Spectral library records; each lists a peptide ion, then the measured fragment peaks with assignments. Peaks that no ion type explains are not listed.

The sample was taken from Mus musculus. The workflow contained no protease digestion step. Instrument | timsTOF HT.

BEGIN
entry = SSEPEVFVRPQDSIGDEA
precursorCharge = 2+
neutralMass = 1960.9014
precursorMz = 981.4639
  286.10 117 = b3-H2O
  391.14 145 = y4
  502.21 128 = a5
  504.23 204 = y5
  512.19 106 = b5-H2O
  530.21 91 = b5
  591.26 108 = y6
  601.28 138 = a6
  629.28 549 = b6
  728.41 124 = int. PEVFVR
  829.90 859 = y15++
  830.41 999 = y15++ iso1
  872.41 127 = b16++
  875.42 85 = b8
  894.42 148 = y16++
  931.40 316 = y9
  936.93 399 = b17++
  972.45 84 = p-H2O++
  972.95 219 = p-NH3++
  1031.52 140 = b9
  1087.50 318 = y10
END
Certainty: 99%

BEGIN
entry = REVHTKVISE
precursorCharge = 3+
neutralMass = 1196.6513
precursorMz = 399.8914
  235.09 153 = y2
  357.22 229 = a3
  367.21 376 = b3-H2O
  376.21 999 = b6++
  385.22 370 = b3
  393.89 231 = p-H2O+++
  416.74 872 = b7-H2O++
  425.75 852 = b7++
  482.30 151 = b8++
  494.29 205 = a4
  522.28 999 = b4
  605.32 615 = b5-H2O
  623.33 368 = b5
END
Certainty: 99%

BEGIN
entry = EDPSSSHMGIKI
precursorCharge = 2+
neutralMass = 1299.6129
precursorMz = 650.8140
  217.09 16 = a2
  243.17 20 = y2-NH3
  260.19 54 = y2
  430.30 22 = y4
  436.74 22 = y8++
  480.26 21 = y9++
  496.22 53 = int. PSSSH
  519.78 60 = y10-H2O++
  520.27 79 = y10-NH3++
  528.78 999 = y10++
  561.34 25 = y5
  585.27 42 = b11++
  586.29 75 = y11++
  641.81 330 = p-H2O++
  698.41 15 = y6
  712.29 15 = a7
  722.27 43 = b7-H2O
  740.28 41 = b7
  785.43 53 = y7
  872.47 65 = y8
  910.33 15 = b9-H2O
  959.50 92 = y9
  1023.42 23 = b10-H2O
  1041.43 38 = b10
  1056.55 47 = y10
END
Certainty: 99%

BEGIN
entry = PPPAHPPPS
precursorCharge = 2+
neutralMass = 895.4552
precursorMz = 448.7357
  299.16 155 = b6++
  300.15 442 = y3
  306.15 54 = int. PAH
  351.68 49 = y7++
  363.20 119 = b4
  379.20 39 = y4-H2O
  397.21 999 = y4
  400.21 409 = y8++
  403.21 255 = int. PPAH
  472.27 127 = a5
  500.26 765 = b5
  597.32 182 = b6
  702.36 458 = y7
  799.41 169 = y8
END
Certainty: 99%

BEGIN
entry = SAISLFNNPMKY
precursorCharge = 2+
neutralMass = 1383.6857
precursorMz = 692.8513
  272.16 256 = b3
  310.18 268 = y2
  341.18 585 = b4-H2O
  357.20 514 = int. PMK
  359.19 459 = b4
  441.22 64 = y3
  444.28 214 = a5
  454.27 335 = b5-H2O
  461.28 77 = int. ISLF
  471.24 108 = int. NPMK
  472.27 152 = b5
  489.25 77 = int. LFNN
  513.76 55 = y8++
  538.27 824 = y4
  557.27 85 = y9++
  601.34 82 = b6-H2O
  613.82 72 = y10++
  614.32 91 = y10++ iso1
  619.35 61 = b6
  652.31 181 = y5
  683.85 105 = p-H2O++
  733.39 69 = b7
  766.36 448 = y6
  829.43 62 = b8-H2O
  830.41 62 = b8-NH3
  847.43 160 = b8
  896.39 55 = y7-NH3
  913.43 999 = y7
  1026.51 386 = y8
  1075.53 74 = b10
  1113.54 824 = y9
  1226.62 119 = y10
END
Certainty: 99%